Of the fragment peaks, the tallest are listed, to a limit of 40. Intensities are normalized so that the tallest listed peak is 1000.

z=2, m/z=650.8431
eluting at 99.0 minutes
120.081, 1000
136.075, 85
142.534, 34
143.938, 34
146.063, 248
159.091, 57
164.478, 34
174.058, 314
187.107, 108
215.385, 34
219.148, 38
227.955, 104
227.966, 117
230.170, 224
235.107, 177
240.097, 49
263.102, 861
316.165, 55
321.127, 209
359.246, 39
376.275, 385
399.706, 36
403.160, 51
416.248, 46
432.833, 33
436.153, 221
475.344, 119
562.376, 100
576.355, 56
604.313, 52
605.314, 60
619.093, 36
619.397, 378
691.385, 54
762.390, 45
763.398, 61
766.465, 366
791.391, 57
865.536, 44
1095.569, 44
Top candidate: (ac)-MFDVFGSVK(tmt)
Estimated confidence: very strong
Modified residues: acetylation on the N-terminus and a TMT 6/10/11-plex tag on K9; Theoretical neutral mass: 1299.6736 Da; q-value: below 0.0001; Source protein: Innexin inx2 (Inx2, Q9V427); Species: Drosophila melanogaster; Neutral mass: 1299.672 Da
Fragment matches: 120.08 -> imm. F; 146.06 -> a_1; 174.06 -> b_1; 187.11 -> int SV; 230.17 -> whole tag; 235.11 -> int FD-CO; 263.10 -> int FD; 321.13 -> b_2; 359.25 -> y_1-NH3; 376.28 -> y_1; 436.15 -> b_3; 475.34 -> y_2; 562.38 -> y_3; 619.40 -> y_4; 766.47 -> y_5; 865.54 -> y_6

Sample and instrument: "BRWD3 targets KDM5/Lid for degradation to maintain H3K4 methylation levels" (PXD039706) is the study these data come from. Species: Drosophila melanogaster. Sample conditions: material: embryos; time: 18-24 h after egg laying; extract: anti-HA immunoprecipitation; mixed conditions: BRWD3-HA IP and Oregon-R control IP, 3 replicates each. Digestion protease: trypsin. Instrument: Orbitrap Fusion, HCD.